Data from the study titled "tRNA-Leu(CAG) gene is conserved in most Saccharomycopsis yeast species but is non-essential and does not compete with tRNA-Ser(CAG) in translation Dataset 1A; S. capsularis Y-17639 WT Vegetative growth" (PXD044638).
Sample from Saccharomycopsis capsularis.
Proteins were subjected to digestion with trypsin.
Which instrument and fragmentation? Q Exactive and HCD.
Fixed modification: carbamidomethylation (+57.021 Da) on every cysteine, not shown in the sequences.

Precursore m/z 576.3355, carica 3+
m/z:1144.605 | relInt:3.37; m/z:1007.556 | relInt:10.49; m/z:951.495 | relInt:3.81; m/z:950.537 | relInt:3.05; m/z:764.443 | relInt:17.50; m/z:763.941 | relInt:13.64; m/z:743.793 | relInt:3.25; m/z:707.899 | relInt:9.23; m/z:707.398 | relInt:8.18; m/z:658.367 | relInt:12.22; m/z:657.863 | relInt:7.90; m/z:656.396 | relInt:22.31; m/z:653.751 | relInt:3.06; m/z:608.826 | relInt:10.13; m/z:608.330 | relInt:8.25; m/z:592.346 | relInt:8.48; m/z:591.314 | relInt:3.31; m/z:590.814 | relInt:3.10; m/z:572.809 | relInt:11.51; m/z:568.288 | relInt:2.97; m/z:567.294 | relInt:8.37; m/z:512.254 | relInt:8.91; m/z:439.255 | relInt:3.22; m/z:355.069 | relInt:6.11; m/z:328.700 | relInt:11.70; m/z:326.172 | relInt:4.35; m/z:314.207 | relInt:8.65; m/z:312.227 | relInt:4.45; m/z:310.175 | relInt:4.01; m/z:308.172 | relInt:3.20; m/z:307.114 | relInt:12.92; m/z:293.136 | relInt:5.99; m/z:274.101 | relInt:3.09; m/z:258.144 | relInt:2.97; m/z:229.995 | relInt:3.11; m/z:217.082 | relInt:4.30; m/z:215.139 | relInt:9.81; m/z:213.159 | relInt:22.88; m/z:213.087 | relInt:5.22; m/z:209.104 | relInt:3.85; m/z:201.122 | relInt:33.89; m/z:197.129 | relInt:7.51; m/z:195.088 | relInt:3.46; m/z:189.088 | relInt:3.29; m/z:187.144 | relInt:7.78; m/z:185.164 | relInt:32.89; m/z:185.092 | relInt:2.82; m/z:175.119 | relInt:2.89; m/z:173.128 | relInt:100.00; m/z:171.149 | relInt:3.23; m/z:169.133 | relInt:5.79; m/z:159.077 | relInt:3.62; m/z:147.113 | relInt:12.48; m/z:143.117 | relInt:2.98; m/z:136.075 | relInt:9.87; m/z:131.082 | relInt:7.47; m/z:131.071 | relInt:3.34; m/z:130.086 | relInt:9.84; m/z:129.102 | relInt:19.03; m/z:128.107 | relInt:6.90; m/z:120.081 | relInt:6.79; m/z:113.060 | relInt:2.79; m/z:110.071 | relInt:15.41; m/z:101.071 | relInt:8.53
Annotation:
| m/z | ion |
|---|---|
| 147.113 | y1 +K |
| 310.175 | y2 +Y |
| 950.537 | y8 |
| 1007.556 | y9 +G |
| 1144.605 | y10 +H |
| 572.809 | y10^2+ |
| 608.330 | y11^2+ +A |
| 657.863 | y12^2+ +V |
| 707.398 | y13^2+ +V |
| 763.941 | y14^2+ +L |
| 201.122 | b2 +TV |
| 314.207 | b3 +L |
| 129.102 | y1-18 |
| 130.086 | y1-17 |
| 173.128 | a2 |
| 185.164 | int VL-28 |
| 195.088 | int HG |
| 209.104 | int AH |
| 213.159 | int VL |
| 308.172 | int VAH |
| 312.227 | int VLV |
| 110.071 | immonium H |
| 136.075 | immonium Y |
| 658.367 | y12^2+ isotope |
| 707.899 | y13^2+ isotope |
| 764.443 | y14^2+ isotope |
ID: TVLVVAHGNSLRGLYK (confident)
Modified residues: none | Formula: C78H131N23O21 | Calculated mass: 1725.9890 Da | Precursor error: -2.5 ppm | Share of listed intensity explained: 63% | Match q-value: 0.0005 | Protein match: phosphoglycerate mutase (2,3-diphosphoglycerate-dependent) (DASC09_027150, A0AAV5QM16) | Location: 177-192 | Neutral mass: 1725.985 Da | Residues the ladder does not order: T1-V2, N9-L14